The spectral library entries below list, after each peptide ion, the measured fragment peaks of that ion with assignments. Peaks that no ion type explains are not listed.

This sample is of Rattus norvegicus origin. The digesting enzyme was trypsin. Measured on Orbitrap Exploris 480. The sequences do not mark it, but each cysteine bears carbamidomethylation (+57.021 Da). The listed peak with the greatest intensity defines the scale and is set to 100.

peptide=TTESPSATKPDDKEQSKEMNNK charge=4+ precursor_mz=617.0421
Mz: 129.102 | h: 100 | ion: y1-H2O,
Mz: 130.086 | h: 73 | ion: y1-NH3,
Mz: 1562.711 | h: 68 | ion: y13,
Mz: 175.108 | h: 68 | ion: a2,
Mz: 2046.978 | h: 65 | ion: y18,
Mz: 203.103 | h: 51 | ion: b2,
Mz: 2134.008 | h: 25 | ion: y19,
Mz: 1949.926 | h: 20 | ion: y17,
Mz: 147.113 | h: 20 | ion: y1,
Mz: 231.098 | h: 19 | ion: int. TE,
Mz: 1350.633 | h: 16 | ion: y11,
Mz: 2245.039 | h: 15 | ion: y20-H2O,
Mz: 357.177 | h: 15 | ion: int. PSAT,
Mz: 1690.807 | h: 13 | ion: y14,
Mz: 850.409 | h: 12 | ion: y7,
Mz: 1862.892 | h: 11 | ion: y16,
Mz: 2263.050 | h: 11 | ion: y20,
Mz: 1791.854 | h: 11 | ion: y15,
Mz: 1107.506 | h: 10 | ion: y9,
Mz: 230.150 | h: 10 | ion: int. TK,
Mz: 314.134 | h: 10 | ion: b3-H2O,
Mz: 159.076 | h: 10 | ion: int. SA,
Mz: 635.283 | h: 9 | ion: y5,
Mz: 189.087 | h: 9 | ion: int. ES-CO,
Mz: 261.156 | h: 8 | ion: y2,
Mz: 199.071 | h: 8 | ion: int. ES-H2O,
Mz: 674.300 | h: 8 | ion: b7,
Mz: 506.238 | h: 8 | ion: y4,
Mz: 485.272 | h: 7 | ion: int. PSATK,
Mz: 978.471 | h: 7 | ion: y8,
Mz: 763.378 | h: 6 | ion: y6,
Mz: 217.082 | h: 6 | ion: int. ES,
Mz: 256.129 | h: 6 | ion: int. PSA,
Mz: 375.198 | h: 5 | ion: y3,
Mz: 671.317 | h: 5 | ion: b13-NH3++,
Mz: 772.855 | h: 5 | ion: y13-H2O++,
Mz: 456.207 | h: 4 | ion: int. KPDD,
Mz: 1465.660 | h: 4 | ion: y12,
Mz: 2364.088 | h: 4 | ion: y21,
Mz: 1023.991 | h: 4 | ion: y18++,
Mz: 481.227 | h: 4 | ion: y8-NH3++,
Mz: 318.130 | h: 3 | ion: int. TES,
Mz: 328.115 | h: 3 | ion: int. PDD,
Mz: 1067.504 | h: 3 | ion: y19++,
Mz: 343.161 | h: 3 | ion: int. SPSA
Certainty: 0.99

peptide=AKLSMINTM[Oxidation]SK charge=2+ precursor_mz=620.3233
Mz: 129.102 | h: 100 | ion: y1-H2O,
Mz: 200.139 | h: 27 | ion: b2,
Mz: 927.427 | h: 23 | ion: y8,
Mz: 976.513 | h: 20 | ion: y9-CH4SO,
Mz: 1040.512 | h: 19 | ion: y9,
Mz: 863.429 | h: 18 | ion: y8-CH4SO,
Mz: 313.224 | h: 12 | ion: b3,
Mz: 596.270 | h: 9 | ion: y5,
Mz: 709.355 | h: 8 | ion: y6,
Mz: 840.396 | h: 7 | ion: y7,
Mz: 147.113 | h: 7 | ion: y1,
Mz: 776.397 | h: 6 | ion: y7-CH4SO,
Mz: 482.227 | h: 5 | ion: y4,
Mz: 645.357 | h: 5 | ion: y6-CH4SO,
Mz: 234.145 | h: 4 | ion: y2,
Mz: 381.181 | h: 4 | ion: y3,
Mz: 532.270 | h: 4 | ion: y5-CH4SO,
Mz: 584.806 | h: 4 | ion: y10++,
Mz: 418.230 | h: 3 | ion: y4-CH4SO,
Mz: 552.807 | h: 2 | ion: y10-CH4SO++,
Mz: 588.326 | h: 2 | ion: precursor-CH4SO++,
Mz: 314.153 | h: 2 | ion: int. LSM-H2O,
Mz: 531.298 | h: 1 | ion: b5,
Mz: 400.257 | h: 1 | ion: b4,
Mz: 332.164 | h: 1 | ion: int. LSM,
Mz: 317.183 | h: 1 | ion: y3-CH4SO,
Mz: 329.220 | h: 1 | ion: int. KLS
Certainty: 0.99